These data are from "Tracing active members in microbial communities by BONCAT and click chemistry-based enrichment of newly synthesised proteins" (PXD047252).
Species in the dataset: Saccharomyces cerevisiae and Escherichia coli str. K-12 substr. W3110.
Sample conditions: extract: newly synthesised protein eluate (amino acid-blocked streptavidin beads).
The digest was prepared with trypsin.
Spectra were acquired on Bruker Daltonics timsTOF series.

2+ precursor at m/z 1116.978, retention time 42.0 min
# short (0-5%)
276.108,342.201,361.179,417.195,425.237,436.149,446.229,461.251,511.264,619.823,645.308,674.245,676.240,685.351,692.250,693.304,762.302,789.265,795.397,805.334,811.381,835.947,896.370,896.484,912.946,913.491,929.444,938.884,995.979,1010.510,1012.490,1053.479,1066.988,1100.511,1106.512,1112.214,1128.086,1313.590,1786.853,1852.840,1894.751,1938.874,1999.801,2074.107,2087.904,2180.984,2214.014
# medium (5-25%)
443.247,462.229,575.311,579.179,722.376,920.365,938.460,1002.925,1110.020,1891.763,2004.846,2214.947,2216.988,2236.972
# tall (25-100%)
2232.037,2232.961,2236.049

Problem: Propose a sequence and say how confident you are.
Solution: DLITSDC(+57.02)DPYDSEFITGER (almost certain)

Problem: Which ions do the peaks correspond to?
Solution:
342.201: b3
361.179: y3
417.195: int. ITSD
425.237: b4-H2O
443.247: b4
462.229: y4
575.311: y5
645.308: b6
722.376: y6
805.334: b7
920.365: b8
938.460: y8
1002.925: y17++
1053.479: y9
1313.590: y11
1891.763: y16
2004.846: y17
2232.961: p

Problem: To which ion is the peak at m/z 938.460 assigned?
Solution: m/z 938.460 is y8: the last 8 residues (SEFITGER), charge 1+.

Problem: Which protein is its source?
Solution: Isocitrate lyase (aceA, P0A9G6, Escherichia coli), residues 239 to 257.